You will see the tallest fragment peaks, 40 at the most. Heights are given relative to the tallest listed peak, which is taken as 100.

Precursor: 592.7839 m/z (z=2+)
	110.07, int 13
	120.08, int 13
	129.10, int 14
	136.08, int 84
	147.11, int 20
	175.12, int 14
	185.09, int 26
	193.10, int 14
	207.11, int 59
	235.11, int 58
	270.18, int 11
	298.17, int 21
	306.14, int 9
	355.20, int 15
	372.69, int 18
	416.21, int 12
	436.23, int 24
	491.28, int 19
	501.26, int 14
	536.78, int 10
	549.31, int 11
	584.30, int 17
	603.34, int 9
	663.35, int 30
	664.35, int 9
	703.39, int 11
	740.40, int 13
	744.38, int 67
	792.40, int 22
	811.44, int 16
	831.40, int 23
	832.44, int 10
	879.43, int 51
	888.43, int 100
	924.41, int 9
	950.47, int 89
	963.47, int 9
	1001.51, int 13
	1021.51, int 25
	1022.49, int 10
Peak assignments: 120.08 imm. F, 136.08 imm. Y, 175.12 y1, 207.11 a2, 235.11 b2, 306.14 b3, 436.23 y3, 549.31 y4, 663.35 y5, 792.40 y6, 879.43 y7, 950.47 y8, 1021.51 y9
Shortlist:
1. YAASENIFNR (confidence 99%)
Precursor error: -7.5 ppm
Matched intensity: 48%
Source protein: Serine/threonine-protein phosphatase 4 regulatory subunit 1 (PPP4R1, Q8TF05)
Protein positions: 54-63
Residues the ladder does not order: F8-N9

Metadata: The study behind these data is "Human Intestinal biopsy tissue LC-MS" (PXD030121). The specimen is from Homo sapiens. Experimental condition: material: colon biopsy tissue; clinical group: severe ulcerative colitis; treatment: none (no infliximab history). Protease: trypsin. Instrument used: Orbitrap Exploris 480. Fragmentation used: HCD.